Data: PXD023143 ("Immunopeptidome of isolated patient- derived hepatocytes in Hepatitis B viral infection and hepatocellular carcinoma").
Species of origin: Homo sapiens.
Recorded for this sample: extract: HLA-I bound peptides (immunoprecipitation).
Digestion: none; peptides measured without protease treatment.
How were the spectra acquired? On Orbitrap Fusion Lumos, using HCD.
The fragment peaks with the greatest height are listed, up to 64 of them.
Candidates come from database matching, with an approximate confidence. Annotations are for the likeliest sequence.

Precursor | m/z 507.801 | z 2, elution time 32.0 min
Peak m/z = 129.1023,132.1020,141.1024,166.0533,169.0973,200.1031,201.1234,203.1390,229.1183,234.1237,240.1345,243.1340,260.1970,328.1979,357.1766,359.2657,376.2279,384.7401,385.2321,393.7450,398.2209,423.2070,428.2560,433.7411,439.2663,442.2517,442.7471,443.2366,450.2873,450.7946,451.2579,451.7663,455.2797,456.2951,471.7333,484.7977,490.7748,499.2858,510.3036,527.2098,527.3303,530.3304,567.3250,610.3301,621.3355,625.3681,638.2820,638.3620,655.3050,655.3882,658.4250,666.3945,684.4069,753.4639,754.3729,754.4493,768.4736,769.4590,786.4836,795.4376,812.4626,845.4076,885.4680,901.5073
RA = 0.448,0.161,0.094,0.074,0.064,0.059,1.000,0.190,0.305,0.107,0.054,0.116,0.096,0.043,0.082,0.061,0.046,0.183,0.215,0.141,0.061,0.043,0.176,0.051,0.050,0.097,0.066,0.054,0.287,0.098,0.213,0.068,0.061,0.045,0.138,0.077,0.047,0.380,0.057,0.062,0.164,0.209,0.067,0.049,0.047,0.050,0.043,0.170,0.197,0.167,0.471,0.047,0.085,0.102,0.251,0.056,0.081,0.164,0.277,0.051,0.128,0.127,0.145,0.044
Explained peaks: y1 132.1020, y2 203.1390, y5 530.3304, y6 658.4250, y7 786.4836, y7^2 393.7450, y8^2 450.2873, b2 229.1183, b3 357.1766, b6 684.4069, b7 812.4626, b8^2 442.2517, y7-NH3 769.4590, y7-NH3^2 385.2321, b6-H2O 666.3945, b7-NH3 795.4376, b7-NH3^2 398.2209, b8-NH3^2 433.7411, a2 201.1234, parent-NH3^2 499.2858, int(AQ) 200.1031, int(KAQ) 328.1979, int(QKKA) 456.2951
Top candidate: DLQKKAQAL (99%)
Modified residues: none
Calculated monoisotopic mass: 1013.5869 Da
Share of listed intensity explained: 51%
Bonds covered: 7 of 8
Protein: Neurofilament heavy polypeptide (NEFH, P12036)
Protein positions: 215-223
Taxon: Homo sapiens
Observed mass: 1013.587 Da
Likely also present: KPAENDVKL, charge 2, m/z 507.29; its peaks: y2 260.1970, y3 359.2657, b6 655.3050, b7 754.3729, y8 885.4680